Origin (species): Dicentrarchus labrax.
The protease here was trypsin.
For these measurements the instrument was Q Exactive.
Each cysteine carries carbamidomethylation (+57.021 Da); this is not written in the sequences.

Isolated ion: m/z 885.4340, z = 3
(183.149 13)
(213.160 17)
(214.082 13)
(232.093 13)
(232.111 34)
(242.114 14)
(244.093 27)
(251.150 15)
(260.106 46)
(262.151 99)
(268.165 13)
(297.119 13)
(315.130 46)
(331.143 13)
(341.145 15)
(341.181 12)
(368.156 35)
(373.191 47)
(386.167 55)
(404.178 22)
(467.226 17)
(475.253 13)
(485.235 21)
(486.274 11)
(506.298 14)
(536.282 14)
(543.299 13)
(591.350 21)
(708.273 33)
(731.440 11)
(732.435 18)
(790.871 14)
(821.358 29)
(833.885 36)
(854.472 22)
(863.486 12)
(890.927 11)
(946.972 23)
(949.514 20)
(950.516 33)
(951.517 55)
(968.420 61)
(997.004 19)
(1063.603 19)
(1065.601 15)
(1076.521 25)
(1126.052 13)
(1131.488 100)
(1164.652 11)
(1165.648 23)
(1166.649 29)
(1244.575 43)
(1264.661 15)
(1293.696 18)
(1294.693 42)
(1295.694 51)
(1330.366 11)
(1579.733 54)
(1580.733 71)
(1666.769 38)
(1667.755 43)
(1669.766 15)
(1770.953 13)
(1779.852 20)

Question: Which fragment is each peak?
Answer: VL internal 213.16; b3-H2O 214.08; b3 232.09; VC-CO internal 232.11; HL internal 251.15; VC internal 260.11; y2 262.15; b4-H2O 315.13; AVC internal 331.14; CVL internal 373.19; b5-H2O 386.17; b5 404.18; b6-H2O 485.24; CVLL internal 486.27; y6 708.27; y7 821.36; y14^2 833.89; y16^2 946.97; y8 968.42; y18^2 1076.52; y19^2 1126.05; y9 1131.49; y10 1244.58; y13 1579.73; y13 iso1 1580.73; y14 1666.77; y15 1779.85

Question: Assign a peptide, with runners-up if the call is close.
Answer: SGSTAVCVLLSPTHLYFINCGDSR, probability 0.90

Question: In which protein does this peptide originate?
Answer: Protein phosphatase 1B (ppm1bb, A0A8C4IED2), residues 124 to 147; number of other genes with the same peptide: 1.

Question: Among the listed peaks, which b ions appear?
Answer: b3 and b5.

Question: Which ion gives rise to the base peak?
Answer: The signal at m/z 1131.488 is annotated y9: the last 9 residues (YFINCGDSR), charge 1+.

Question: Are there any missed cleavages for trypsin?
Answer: None present.